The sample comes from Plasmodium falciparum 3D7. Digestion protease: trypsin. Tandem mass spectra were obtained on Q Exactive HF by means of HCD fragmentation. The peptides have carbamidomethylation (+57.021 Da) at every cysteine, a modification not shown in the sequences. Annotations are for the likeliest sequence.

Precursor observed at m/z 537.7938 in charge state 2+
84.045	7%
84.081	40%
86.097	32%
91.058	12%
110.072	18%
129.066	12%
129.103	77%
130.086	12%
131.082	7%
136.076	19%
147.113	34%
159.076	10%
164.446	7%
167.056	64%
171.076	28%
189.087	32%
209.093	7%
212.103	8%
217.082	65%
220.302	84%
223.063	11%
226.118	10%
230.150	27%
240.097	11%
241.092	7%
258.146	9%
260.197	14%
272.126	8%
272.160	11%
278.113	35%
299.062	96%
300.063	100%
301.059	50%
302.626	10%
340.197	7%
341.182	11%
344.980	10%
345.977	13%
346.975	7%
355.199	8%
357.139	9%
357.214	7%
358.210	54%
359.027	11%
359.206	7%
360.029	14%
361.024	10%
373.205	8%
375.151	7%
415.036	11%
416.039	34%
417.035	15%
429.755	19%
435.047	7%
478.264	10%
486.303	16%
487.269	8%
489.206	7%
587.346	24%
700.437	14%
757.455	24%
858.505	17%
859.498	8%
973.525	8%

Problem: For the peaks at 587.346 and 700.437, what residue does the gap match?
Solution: Peak-to-peak difference 113.091; matches leucine or isoleucine (L/I), residue mass 113.084.

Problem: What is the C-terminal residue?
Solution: K (lysine).

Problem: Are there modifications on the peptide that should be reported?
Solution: No, nothing to report.

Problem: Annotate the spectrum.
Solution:
y1 147.113
y3 358.210
y4 486.303
y5 587.346
y6 700.437
y7 757.455
y8 858.505
y8++ 429.755
y9 973.525
y9++ 487.269
b2 217.082
b4 375.151
y1-H2O 129.103
y1-NH3 130.086
y3-H2O 340.197
y3-NH3 341.182
y9-H2O++ 478.264
b4-H2O 357.139
a2 189.087
internal TGL 272.160
immonium K-NH3 84.081
immonium L/I 86.097

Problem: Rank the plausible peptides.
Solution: {"TDTGLTKPNK": "almost certain"}

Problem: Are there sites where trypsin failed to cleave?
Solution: Zero.